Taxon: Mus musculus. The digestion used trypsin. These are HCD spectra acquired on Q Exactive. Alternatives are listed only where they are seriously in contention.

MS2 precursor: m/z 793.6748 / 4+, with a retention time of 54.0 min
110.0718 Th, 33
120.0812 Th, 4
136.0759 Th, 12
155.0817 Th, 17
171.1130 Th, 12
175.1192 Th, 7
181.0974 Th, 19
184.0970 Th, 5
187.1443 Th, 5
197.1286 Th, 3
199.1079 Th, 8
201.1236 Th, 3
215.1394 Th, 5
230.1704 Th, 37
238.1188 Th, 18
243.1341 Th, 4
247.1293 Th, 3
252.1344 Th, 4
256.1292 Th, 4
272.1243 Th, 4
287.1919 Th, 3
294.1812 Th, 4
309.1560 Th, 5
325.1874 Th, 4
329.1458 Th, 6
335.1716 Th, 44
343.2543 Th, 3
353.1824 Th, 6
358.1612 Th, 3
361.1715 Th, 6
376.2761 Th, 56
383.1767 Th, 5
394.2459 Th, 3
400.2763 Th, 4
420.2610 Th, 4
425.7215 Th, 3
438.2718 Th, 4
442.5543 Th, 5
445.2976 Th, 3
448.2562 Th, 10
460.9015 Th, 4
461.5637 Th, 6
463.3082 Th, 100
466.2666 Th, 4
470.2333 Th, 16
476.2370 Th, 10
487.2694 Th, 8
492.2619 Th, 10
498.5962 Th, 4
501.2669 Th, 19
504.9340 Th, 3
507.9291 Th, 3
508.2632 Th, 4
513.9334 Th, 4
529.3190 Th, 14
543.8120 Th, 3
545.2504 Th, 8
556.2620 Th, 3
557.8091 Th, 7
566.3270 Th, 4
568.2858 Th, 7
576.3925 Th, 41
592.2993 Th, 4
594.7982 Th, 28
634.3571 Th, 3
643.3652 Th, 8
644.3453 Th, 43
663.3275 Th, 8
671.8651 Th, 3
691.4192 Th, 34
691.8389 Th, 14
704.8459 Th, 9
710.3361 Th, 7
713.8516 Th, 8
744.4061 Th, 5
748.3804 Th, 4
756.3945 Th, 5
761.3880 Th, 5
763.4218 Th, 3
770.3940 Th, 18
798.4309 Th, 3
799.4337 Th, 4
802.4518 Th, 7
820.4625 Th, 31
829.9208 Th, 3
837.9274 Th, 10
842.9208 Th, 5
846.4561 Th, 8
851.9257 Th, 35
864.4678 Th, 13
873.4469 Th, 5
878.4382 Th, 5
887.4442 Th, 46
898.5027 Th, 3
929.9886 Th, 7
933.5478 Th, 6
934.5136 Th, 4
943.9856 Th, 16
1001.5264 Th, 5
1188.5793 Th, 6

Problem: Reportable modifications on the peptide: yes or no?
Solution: Yes. To report: a TMT 6/10/11-plex tag on the N-terminus, carbamidomethylation on C5 and a TMT 6/10/11-plex tag on K24.

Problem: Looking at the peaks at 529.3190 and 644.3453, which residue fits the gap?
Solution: The step is 115.0263; aspartate (D) has residue mass 115.0269 and matches it.

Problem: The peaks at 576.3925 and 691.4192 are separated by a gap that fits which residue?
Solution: For a gap of 115.0267, the match is aspartate (D), with residue mass 115.0269.

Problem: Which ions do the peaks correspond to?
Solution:
immonium H	110.0718
immonium Y	136.0759
int(PG)	155.0817
int(PT-CO)	171.1130
int(PT-H2O)	181.0974
int(TL-CO)	187.1443
int(TL-H2O)	197.1286
int(PT)	199.1079
int(LS)	201.1236
int(TL)	215.1394
cleaved tag	230.1704
int(GPT-H2O)	238.1188
int(LE)	243.1341
int(PGP)	252.1344
int(GPT)	256.1292
b1	287.1919
int(PGPT)	353.1824
int(LED)	358.1612
y1	376.2761
b2	400.2763
b9+++	442.5543
y2-H2O	445.2976
y2	463.3082
int(PGPTI)	466.2666
b10+++	476.2370
b11+++	513.9334
b3	529.3190
int(DC[Carbamidomethyl]RL)	545.2504
int(PTIED)	556.2620
y8-NH3++	557.8091
y8++	566.3270
b12+++	568.2858
y3	576.3925
b8++	594.7982
y10-H2O++	634.3571
y10++	643.3652
b4	644.3453
b9++	663.3275
y4	691.4192
b10-H2O++	704.8459
b10++	713.8516
b11-H2O++	761.3880
b11++	770.3940
y5-H2O	802.4518
y5	820.4625
b12-H2O++	842.9208
b12++	851.9257
b13-H2O++	878.4382
b13++	887.4442
y6	933.5478
b14++	943.9856
b8	1188.5793

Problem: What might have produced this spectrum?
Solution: [TMT6plex]-GLEDC[Carbamidomethyl]RLDHTLYALPGPTIEDLSK[TMT6plex]
Match probability: 0.99
Alternative assignments: none in contention

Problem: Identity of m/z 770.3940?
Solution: m/z 770.3940 is identified as b11++, representing the first 11 residues (GLEDCRLDHTL), charge 2+.

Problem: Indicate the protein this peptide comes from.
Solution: Heat shock protein beta-3 (Hspb3, Q9QZ57), residues 24 to 47.

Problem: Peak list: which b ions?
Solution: b1, b2, b3, b4, b8, b9, b10, b11, b12, b13 and b14.

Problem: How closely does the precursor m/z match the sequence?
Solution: The calculated m/z equals 793.6745; accordingly, the error equals +0.4 ppm.